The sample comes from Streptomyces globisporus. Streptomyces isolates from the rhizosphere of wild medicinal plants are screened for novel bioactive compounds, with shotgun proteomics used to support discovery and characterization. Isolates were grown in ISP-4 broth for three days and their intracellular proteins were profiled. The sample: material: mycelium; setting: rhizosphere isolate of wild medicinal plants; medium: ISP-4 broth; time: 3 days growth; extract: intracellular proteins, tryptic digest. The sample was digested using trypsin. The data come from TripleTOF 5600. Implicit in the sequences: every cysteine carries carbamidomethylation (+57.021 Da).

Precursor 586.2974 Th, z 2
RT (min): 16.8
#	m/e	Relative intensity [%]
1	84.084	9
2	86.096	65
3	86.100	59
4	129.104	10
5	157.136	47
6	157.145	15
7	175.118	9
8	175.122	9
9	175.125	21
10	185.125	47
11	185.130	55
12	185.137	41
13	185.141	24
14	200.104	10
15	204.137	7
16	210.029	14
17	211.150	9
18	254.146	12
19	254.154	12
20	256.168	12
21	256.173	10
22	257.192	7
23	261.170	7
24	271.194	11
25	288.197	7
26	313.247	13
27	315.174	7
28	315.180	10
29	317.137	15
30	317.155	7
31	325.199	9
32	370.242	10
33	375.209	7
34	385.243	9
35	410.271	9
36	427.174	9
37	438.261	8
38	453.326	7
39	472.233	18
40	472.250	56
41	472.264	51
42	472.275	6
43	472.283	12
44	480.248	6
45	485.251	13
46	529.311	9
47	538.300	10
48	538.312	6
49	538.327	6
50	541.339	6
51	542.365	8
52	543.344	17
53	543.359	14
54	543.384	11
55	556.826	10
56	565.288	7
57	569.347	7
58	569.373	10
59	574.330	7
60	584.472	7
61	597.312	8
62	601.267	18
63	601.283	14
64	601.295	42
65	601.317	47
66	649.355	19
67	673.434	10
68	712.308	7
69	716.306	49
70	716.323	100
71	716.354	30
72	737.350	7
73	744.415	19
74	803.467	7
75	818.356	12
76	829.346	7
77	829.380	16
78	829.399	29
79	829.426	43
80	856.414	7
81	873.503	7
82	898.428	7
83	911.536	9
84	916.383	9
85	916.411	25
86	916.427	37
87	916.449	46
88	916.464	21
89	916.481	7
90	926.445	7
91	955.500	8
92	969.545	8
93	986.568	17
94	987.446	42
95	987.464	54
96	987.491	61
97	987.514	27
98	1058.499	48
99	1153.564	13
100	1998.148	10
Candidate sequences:
1) LAASLDEPAER (secure, 99%)
Mods: none | Theoretical neutral mass: 1170.5881 Da | Precursor mass error: -6.7 ppm | Share of listed intensity explained: 30% | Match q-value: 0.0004 | Observed mass: 1170.580 Da | Stretches of unproven order: P8-E10
Explained peaks: immonium L/I at 86.096; a2 at 157.136; y1 at 175.118; b2 at 185.130; b3 at 256.168; y4 at 472.250; y5 at 601.295; y6 at 716.323; y7 at 829.399; y8-H2O at 898.428; y8 at 916.427; y9 at 987.464; y10 at 1058.499